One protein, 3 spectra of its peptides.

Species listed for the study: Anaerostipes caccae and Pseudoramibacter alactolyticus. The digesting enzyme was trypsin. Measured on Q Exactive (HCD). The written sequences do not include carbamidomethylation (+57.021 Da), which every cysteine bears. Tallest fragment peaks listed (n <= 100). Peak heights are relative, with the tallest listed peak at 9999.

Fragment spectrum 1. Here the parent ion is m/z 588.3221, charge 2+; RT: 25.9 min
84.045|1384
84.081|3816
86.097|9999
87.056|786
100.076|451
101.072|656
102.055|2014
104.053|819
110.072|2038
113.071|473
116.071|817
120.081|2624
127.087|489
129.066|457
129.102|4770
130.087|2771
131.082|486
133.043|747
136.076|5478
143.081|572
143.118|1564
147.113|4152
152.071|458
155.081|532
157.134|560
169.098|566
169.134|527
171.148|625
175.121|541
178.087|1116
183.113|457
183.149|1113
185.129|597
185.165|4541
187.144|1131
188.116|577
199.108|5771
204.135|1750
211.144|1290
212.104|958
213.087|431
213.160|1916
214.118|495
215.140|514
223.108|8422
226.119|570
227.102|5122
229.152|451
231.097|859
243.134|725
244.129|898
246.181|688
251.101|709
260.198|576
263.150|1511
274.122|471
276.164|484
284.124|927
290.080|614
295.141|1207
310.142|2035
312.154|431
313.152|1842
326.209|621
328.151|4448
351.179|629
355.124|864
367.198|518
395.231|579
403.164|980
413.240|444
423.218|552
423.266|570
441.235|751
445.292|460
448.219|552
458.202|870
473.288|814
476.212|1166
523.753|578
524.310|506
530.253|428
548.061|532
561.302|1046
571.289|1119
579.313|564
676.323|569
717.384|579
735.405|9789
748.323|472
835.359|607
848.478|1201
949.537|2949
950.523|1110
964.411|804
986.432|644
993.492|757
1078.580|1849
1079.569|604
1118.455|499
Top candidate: PETIPNTYLK
Estimated confidence: near certain
Fragment ions:
  84.05 immonium E-H2O
  84.08 immonium K-NH3
  86.10 immonium L/I
  87.06 immonium N
  102.06 immonium E
  129.10 y1-H2O+
  130.09 y1-NH3+
  136.08 immonium Y
  147.11 y1+
  183.15 int(IP-CO)
  187.14 int(TI-CO)
  199.11 a2+
  211.14 int(IP)
  212.10 int(PN)
  213.09 int(ET-H2O)
  215.14 int(TI)
  227.10 b2+
  231.10 int(ET)
  260.20 y2+
  295.14 int(PNT-H2O)
  310.14 b3-H2O+
  313.15 int(PNT)
  328.15 b3+
  413.24 a4+
  423.27 y3+
  441.24 b4+
  476.21 int(PNTY)
  524.31 y4+
  579.31 p-H2O++
  735.41 y6+
  949.54 y8+
  1078.58 y9+

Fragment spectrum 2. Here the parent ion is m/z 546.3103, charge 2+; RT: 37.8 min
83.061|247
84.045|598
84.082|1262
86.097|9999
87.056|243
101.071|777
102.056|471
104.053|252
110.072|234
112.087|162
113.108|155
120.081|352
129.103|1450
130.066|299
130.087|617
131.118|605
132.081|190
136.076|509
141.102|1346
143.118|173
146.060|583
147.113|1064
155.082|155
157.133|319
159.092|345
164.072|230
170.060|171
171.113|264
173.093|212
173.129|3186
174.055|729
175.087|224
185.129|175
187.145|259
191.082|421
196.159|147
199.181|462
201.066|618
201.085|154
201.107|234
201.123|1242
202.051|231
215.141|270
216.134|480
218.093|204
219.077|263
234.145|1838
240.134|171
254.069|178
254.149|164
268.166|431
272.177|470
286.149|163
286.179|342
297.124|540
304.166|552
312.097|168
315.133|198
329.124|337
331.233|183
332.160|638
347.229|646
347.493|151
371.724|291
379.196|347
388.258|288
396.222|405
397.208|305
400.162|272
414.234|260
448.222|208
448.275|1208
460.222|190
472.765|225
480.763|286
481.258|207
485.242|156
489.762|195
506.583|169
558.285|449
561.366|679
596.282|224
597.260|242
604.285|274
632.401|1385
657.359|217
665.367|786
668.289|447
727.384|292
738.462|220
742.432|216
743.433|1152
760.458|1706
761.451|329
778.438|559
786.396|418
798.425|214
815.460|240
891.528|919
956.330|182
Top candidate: LW(diox)QALTLSK
Estimated confidence: very likely
Fragment ions:
  84.05 immonium Q-NH3
  84.08 immonium K-NH3
  86.10 immonium L/I
  101.07 immonium Q
  129.10 y1-H2O+
  130.09 y1-NH3+
  147.11 y1+
  157.13 int(AL-CO)
  159.09 immonium W
  173.13 int(LS-CO)
  185.13 int(AL)
  187.15 int(LT-CO)
  201.12 int(LS)
  215.14 int(LT)
  216.13 y2-H2O+
  234.15 y2+
  268.17 int(ALT-H2O)
  272.18 y5-H2O++
  286.18 int(ALT)
  304.17 a2+
  332.16 b2+
  347.23 y3+
  371.72 y7-H2O++
  414.23 int(QALT)
  448.28 y4+
  460.22 b3+
  480.76 y8-H2O++
  481.26 y8-NH3++
  489.76 y8++
  561.37 y5+
  632.40 y6+
  727.38 b6-H2O+
  743.43 y7-NH3+
  760.46 y7+

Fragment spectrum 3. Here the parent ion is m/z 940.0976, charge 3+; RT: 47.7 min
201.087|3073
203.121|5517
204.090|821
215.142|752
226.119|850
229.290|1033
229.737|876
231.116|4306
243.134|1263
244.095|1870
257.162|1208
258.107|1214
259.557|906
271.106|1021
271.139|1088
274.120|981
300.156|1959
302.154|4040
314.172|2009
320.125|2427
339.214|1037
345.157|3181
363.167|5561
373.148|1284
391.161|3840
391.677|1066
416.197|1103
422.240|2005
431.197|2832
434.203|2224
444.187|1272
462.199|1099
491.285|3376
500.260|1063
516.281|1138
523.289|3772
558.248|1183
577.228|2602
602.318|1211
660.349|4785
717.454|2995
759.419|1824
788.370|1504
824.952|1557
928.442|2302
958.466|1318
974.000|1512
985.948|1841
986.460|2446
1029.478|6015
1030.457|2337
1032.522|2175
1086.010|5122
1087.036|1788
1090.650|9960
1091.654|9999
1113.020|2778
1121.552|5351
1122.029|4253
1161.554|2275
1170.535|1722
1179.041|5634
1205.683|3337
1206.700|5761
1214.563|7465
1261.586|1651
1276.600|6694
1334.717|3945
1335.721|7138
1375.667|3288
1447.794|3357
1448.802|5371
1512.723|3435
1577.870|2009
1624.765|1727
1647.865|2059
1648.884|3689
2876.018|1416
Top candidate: AN(deam)GFADALSDTNQHVDESWVHTFQK
Estimated confidence: near certain
Fragment ions:
  244.10 b3+
  257.16 y2-H2O+
  258.11 int(ADA)
  300.16 int(DAL)
  320.13 int(N(deam)GF)
  363.17 a4+
  373.15 b4-H2O+
  391.16 b4+
  422.24 y3+
  434.20 a5+
  444.19 b5-H2O+
  462.20 b5+
  523.29 y4+
  577.23 b6+
  660.35 y5+
  759.42 y6+
  928.44 y15++
  985.95 y16++
  1029.48 y17++
  1032.52 y8+
  1086.01 y18++
  1113.02 y19-NH3++
  1121.55 y19++
  1161.55 y9+
  1170.54 y20-NH3++
  1179.04 y20++
  1214.56 y21++
  1276.60 y10+
  1375.67 y11+
  1512.72 y12+

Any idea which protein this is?
Maltose-6'-phosphate glucosidase MalH (malH, B0MHY0, Anaerostipes caccae).

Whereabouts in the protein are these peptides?
ANGFADALSDTNQHVDESWVHTFQK (250-274), PETIPNTYLK (283-292), LWQALTLSK (432-440).

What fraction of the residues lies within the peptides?
Coverage by residue: 44 of 467 (9%).